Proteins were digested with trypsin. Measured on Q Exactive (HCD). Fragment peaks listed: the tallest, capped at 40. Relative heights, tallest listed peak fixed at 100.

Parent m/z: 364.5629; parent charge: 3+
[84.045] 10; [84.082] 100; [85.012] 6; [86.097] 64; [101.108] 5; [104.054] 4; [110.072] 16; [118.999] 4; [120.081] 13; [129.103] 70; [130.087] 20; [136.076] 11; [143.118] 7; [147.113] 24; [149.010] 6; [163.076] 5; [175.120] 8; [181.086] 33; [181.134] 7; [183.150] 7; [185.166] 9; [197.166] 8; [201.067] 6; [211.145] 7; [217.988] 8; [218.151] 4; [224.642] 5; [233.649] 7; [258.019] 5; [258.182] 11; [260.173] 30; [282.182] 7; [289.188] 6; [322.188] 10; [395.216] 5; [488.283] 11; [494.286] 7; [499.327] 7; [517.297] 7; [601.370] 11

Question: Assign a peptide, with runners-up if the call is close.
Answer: RHTVVPLAAK - almost certain

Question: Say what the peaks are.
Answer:
imm K-NH3	84.082
imm L/I	86.097
imm K	101.108
imm H	110.072
y_1-H2O	129.103
y_1-NH3	130.087
y_1	147.113
y_2	218.151
int(PLA)	282.182
y_3	289.188
b_3	395.216
b_4	494.286
y_5	499.327

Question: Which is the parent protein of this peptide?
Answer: phosphoenolpyruvate carboxykinase (ATP) (pckA, A0A2C9CAQ9, Kuenenia stuttgartiensis), residues 365 to 374 (other genes whose proteins hold it: 1).

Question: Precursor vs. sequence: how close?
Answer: +5.3 ppm, based on a calculated m/z of 364.5610.

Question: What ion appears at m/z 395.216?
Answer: Peak m/z 395.216 -> b_3: the first 3 residues (RHT), charge 1+.